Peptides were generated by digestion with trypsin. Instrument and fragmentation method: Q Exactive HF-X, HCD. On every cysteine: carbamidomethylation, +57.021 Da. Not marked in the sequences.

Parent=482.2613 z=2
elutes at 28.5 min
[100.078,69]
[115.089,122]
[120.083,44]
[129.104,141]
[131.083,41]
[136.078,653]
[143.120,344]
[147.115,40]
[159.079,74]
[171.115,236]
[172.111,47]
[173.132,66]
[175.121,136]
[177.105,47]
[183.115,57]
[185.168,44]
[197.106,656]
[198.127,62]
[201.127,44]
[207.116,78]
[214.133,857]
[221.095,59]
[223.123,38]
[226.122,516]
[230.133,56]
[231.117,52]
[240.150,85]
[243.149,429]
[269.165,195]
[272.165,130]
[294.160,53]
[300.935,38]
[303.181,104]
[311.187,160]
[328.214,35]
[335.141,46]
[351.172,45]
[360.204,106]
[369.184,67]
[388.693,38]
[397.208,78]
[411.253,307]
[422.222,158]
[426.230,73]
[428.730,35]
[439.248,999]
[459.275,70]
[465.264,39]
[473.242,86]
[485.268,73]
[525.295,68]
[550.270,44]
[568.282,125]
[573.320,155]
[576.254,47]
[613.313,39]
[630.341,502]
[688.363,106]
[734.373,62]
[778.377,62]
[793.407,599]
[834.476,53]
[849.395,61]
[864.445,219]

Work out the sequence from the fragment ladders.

Precursor at m/z 482.2613 and 2+, hence neutral mass 962.508 Da.

The y series is read from the C-terminus and starts from water plus a proton (19.018):
y1 175.121: +156.103 = R
y3 360.204: +185.083 = a gap consistent with A + N, or G + Q
y4 459.275: +99.071 = V
y5 573.320: +114.045 = N
y6 630.341: +57.021 = G
y7 793.407: +163.066 = Y
y8 864.445: +71.038 = A
Taking the last y ion from MH+ leaves 99.07 = V

Result: VAYGNV[185.083 Da]R, incomplete where a mass is shown.

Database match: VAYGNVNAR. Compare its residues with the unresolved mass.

185.083 = NA (calculated 185.080)
Total: 962.493 Da calculated, 962.508 Da from the precursor.

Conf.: secure, 99%
Fragment assignments: [(136.078, "imm(Y)"), (143.120, "a2"), (171.115, "b2"), (175.121, "y1"), (335.141, "int YGN"), (360.204, "y3"), (388.693, "y7-NH3++"), (397.208, "y7++"), (459.275, "y4"), (573.320, "y5"), (613.313, "y6-NH3"), (630.341, "y6"), (793.407, "y7"), (864.445, "y8")]